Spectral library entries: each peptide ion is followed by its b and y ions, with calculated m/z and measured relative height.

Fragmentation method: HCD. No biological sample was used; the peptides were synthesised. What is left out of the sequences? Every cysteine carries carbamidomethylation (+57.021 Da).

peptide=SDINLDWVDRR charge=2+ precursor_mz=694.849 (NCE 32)
1. 175.119   0.25 y1
2. 203.066   0.06 b2
3. 316.150   0.09 b3
4. 331.220   0.50 y2
5. 366.201   0.58 y5 2+
6. 423.714   0.04 y6 2+
7. 430.193   0.14 b4
8. 446.247   0.02 y3
9. 480.257   0.05 y7 2+
10. 537.278   0.07 y8 2+
11. 543.277   0.08 b5
12. 593.820   1.00 y9 2+
13. 651.333   0.02 y10 2+
14. 658.304   0.08 b6
15. 731.395   0.13 y5
16. 844.384   0.03 b7
17. 846.422   0.03 y6
18. 1058.479   0.02 b9
19. 1073.549   0.01 y8
20. 1214.580   0.03 b10

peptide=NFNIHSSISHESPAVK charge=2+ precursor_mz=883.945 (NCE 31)
1. 147.113   0.14 y1
2. 262.119   1.00 b2
3. 376.162   0.57 b3
4. 414.271   0.61 y4
5. 489.246   0.19 b4
6. 501.303   0.37 y5
7. 626.305   0.41 b5
8. 630.346   0.16 y6
9. 633.797   0.18 b11 2+
10. 639.826   0.43 y12 2+
11. 677.313   0.28 b12 2+
12. 713.337   0.28 b6
13. 753.389   0.16 y14 2+
14. 761.358   0.45 b14 2+
15. 767.405   0.12 y7
16. 810.892   0.13 b15 2+
17. 854.437   0.22 y8
18. 967.521   0.14 y9
19. 1054.553   0.27 y10
20. 1141.585   0.83 y11
21. 1266.586   0.14 b11
22. 1278.644   0.77 y12
23. 1353.618   0.20 b12

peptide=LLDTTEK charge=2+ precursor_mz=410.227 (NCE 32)
1. 147.113   0.15 y1
2. 227.175   0.10 b2
3. 276.155   0.18 y2
4. 377.203   0.23 y3
5. 478.251   0.34 y4
6. 593.278   1.00 y5
7. 706.362   0.62 y6